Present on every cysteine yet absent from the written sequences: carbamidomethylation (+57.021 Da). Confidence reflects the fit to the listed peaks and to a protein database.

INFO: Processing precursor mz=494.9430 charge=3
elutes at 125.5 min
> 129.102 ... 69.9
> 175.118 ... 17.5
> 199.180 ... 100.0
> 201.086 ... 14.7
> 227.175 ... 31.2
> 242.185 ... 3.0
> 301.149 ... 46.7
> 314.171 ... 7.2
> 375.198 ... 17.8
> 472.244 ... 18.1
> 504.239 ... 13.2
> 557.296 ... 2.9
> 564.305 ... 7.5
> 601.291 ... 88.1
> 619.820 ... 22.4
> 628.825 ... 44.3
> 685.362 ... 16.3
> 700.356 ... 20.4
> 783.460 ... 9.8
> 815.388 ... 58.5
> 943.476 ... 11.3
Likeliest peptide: LLEALKDVPEAER 99%
Monoisotopic mass: 1481.8090 Da; Matched intensity: 88%; Bonds covered: 10 of 12; Protein: dITP/XTP pyrophosphatase (PP_5100, Q88CT0); Position in protein: 103-115; Organism: Pseudomonas putida; Precursor neutral mass: 1481.807 Da; Order not shown by the fragments: A4-L5, A11-E12
Fragment ions:
  175.118 y1
  199.180 a2
  201.086 internal EA
  227.175 b2
  242.185 internal LK
  301.149 y5++
  314.171 internal LEA
  375.198 y3
  472.244 y8++
  504.239 y4
  564.305 y10++
  601.291 y5
  619.820 y11-H2O++
  628.825 y11++
  685.362 y12++
  700.356 y6
  783.460 b7
  815.388 y7
  943.476 y8

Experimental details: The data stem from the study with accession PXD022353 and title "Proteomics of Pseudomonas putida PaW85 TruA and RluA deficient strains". The sample analysed here came from Pseudomonas putida KT2440. The peptides come from proteins digested with trypsin. For these measurements the instrument was LTQ Orbitrap XL.